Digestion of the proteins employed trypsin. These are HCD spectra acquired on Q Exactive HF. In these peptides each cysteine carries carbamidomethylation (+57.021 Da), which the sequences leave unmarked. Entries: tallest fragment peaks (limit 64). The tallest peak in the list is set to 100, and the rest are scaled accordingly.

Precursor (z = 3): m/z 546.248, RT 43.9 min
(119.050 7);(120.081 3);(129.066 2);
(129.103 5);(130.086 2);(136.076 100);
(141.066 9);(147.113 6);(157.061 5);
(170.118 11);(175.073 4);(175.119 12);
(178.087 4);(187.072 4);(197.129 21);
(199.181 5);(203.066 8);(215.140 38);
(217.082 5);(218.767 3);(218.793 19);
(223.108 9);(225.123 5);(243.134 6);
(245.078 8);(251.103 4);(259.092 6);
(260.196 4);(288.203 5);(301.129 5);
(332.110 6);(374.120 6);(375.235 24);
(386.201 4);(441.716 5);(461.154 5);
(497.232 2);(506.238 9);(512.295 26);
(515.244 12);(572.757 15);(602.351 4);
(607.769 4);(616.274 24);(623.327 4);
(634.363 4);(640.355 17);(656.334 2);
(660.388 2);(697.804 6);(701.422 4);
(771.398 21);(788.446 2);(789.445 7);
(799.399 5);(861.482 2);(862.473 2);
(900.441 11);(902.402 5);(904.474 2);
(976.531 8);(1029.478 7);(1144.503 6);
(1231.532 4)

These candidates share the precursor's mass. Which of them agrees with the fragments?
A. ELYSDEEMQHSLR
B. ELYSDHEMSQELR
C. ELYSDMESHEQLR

Result: A, ELYSDEEMQHSLR. The counts of b and y ions that match are 16 for A, 10 for B and 10 for C.

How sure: 0.99
Annotation:
Imm-Y	136.076
a(2)	215.140
y(4)	512.295
y(3)	375.235
y(10)^2	616.274
y(6)	771.398
y(5)	640.355
y(9)^2	572.757
y(1)	175.119
y(8)^2	515.244
y(7)	900.441
y(8)-18^2	506.238
int. YS-28	223.108
int. DE	245.078
int. SD	203.066
y(8)	1029.478
y(9)	1144.503
int. DEE	374.120
int. SDE	332.110
b(2)	243.134
y(11)^2	697.804
int. EE	259.092
int. SDEE	461.154
int. DE-28	217.082
b(2)-18	225.123
y(2)	288.203
y(7)-18^2	441.716
y(5)-17	623.327
y(10)	1231.532
int. YS	251.103
y(6)^2	386.201
int. SD-28	175.073